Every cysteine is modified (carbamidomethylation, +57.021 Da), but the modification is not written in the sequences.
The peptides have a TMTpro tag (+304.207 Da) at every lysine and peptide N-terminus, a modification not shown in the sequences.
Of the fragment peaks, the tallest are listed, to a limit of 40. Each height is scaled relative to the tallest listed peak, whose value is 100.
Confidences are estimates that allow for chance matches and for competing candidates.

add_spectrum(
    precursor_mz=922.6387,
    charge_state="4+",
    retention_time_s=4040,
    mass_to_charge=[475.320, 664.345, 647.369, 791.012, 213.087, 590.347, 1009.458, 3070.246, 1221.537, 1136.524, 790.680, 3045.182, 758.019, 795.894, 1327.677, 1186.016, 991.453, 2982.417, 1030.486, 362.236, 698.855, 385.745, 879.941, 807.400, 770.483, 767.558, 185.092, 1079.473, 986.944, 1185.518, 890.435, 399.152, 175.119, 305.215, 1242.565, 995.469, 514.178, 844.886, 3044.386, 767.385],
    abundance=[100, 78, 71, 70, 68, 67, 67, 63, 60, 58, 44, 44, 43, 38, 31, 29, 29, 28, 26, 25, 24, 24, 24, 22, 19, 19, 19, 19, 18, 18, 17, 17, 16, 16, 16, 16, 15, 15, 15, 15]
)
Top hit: GLNGCDSPDPDADDS[Phospho]VGHS[Phospho]PESEDKYR
Chance of being right: 85%
Alternatives: none
Precursor mass error: -3.0 ppm
Matched intensity: 38%
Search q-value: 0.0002
Observed mass: 3686.526 Da
Stretches of unproven order: N3-V16, G17-S19, P20-D24, K25-Y26
Peak annotations: y1 at 175.119 | y3 at 770.483 | y3++ at 385.745 | y8 at 1327.677 | y8++ at 664.345 | y11++ at 844.886 | b1 at 362.236 | b2 at 475.320 | y9-H3PO4++ at 698.855 | y10-H3PO4++ at 767.385 | y11-H3PO4++ at 795.894 | y16-H3PO4++ at 1079.473 | y18-H3PO4++ at 1185.518 | b7-NH3 at 991.453 | DPDA internal at 399.152 | PDADD internal at 514.178 | cleaved tag at 305.215 | y18-H3PO4++ M+1 at 1186.016

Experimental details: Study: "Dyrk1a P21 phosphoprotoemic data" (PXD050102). The origin of the sample is Mus musculus. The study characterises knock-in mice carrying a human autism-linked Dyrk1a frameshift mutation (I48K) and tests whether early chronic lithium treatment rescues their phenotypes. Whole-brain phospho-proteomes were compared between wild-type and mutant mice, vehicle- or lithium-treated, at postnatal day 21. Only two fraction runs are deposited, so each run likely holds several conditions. Conditions of this sample: material: whole brain; time: postnatal day 21; extract: phosphopeptide immunoaffinity enrichment. Proteolysis was carried out with trypsin. Acquired on Orbitrap Fusion with HCD.